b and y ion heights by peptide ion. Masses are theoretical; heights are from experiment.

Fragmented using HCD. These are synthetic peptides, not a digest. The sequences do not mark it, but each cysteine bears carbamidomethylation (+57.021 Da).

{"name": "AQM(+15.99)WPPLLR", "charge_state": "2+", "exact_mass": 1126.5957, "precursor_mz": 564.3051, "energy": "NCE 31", "ms2": [[175.119, 6, "y1"], [200.103, 28, "b2"], [288.203, 2, "y2"], [298.200, 5, "y5^2+"], [347.138, 25, "b3"], [464.757, 2, "y7^2+"], [498.340, 12, "y4"], [533.218, 2, "b4"], [595.393, 100, "y5"], [781.472, 39, "y6"], [928.507, 26, "y7"]]}

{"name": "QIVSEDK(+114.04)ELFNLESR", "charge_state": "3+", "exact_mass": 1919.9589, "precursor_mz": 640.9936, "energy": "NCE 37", "ms2": [[175.119, 18, "y1"], [242.150, 18, "b2"], [262.151, 59, "y2"], [341.218, 4, "b3"], [391.194, 38, "y3"], [428.250, 1, "b4"], [504.278, 43, "y4"], [522.254, 2, "b8^2+"], [618.321, 87, "y5"], [625.330, 2, "y9^2+"], [682.844, 1, "y10^2+"], [747.365, 4, "y11^2+"], [765.389, 100, "y6"], [840.415, 2, "y13^2+"], [878.473, 56, "y7"], [1007.516, 38, "y8"], [1249.654, 4, "y9"], [1364.680, 4, "y10"], [1580.755, 1, "y12"]]}

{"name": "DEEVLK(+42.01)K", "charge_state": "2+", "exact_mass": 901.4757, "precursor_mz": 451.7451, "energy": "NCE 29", "ms2": [[147.113, 19, "y1"], [245.077, 90, "b2"], [265.189, 3, "y4^2+"], [317.218, 79, "y2"], [374.119, 31, "b3"], [430.302, 85, "y3"], [473.188, 5, "b4"], [529.371, 64, "y4"], [658.413, 100, "y5"]]}

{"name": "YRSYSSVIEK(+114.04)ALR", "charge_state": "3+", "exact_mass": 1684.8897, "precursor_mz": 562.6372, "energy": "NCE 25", "ms2": [[175.119, 20, "y1"], [288.203, 17, "y2"], [301.193, 6, "y4^2+"], [320.172, 1, "b2"], [359.240, 27, "y3"], [365.714, 21, "y5^2+"], [372.669, 2, "b6^2+"], [422.203, 10, "b7^2+"], [422.256, 65, "y6^2+"], [471.790, 8, "y7^2+"], [478.745, 9, "b8^2+"], [515.306, 2, "y8^2+"], [543.267, 5, "b9^2+"], [570.267, 2, "b4"], [601.378, 46, "y4"], [657.299, 8, "b5"], [664.336, 11, "b10^2+"], [699.854, 10, "b11^2+"], [730.421, 100, "y5"], [744.331, 52, "b6"], [756.396, 13, "b12^2+"], [843.400, 94, "b7"], [942.573, 3, "y7"], [956.484, 36, "b8"], [1085.526, 13, "b9"]]}

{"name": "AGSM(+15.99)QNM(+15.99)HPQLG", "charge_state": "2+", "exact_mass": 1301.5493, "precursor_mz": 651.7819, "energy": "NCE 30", "ms2": [[129.066, 17, "b2"], [189.123, 30, "y2"], [216.098, 26, "b3"], [363.133, 37, "b4"], [414.235, 100, "y4"], [544.237, 80, "y9^2+"], [557.724, 70, "b10^2+"], [587.753, 52, "y10^2+"], [614.266, 38, "b11^2+"], [812.372, 69, "y7"], [940.431, 58, "y8"]]}

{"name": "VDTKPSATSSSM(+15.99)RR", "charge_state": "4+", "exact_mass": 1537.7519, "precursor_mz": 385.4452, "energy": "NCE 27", "ms2": [[175.119, 1, "y1"], [215.103, 3, "b2"], [365.845, 5, "y10^3+"], [370.179, 2, "y6^2+"], [408.544, 6, "y11^3+"], [420.703, 2, "y7^2+"], [442.226, 6, "y12^3+"], [456.222, 2, "y8^2+"], [480.568, 19, "y13^3+"], [499.738, 5, "y9^2+"], [548.264, 100, "y10^2+"], [612.312, 5, "y11^2+"]]}

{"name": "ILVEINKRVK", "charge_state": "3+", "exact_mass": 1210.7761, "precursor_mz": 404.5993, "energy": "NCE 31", "ms2": [[147.113, 24, "y1"], [227.175, 14, "b2"], [246.181, 3, "y2"], [322.714, 3, "y5^2+"], [379.256, 26, "y6^2+"], [402.282, 6, "y3"], [443.777, 36, "y7^2+"], [493.311, 100, "y8^2+"], [530.377, 6, "y4"], [549.853, 65, "y9^2+"], [644.420, 25, "y5"], [757.504, 26, "y6"], [886.547, 26, "y7"]]}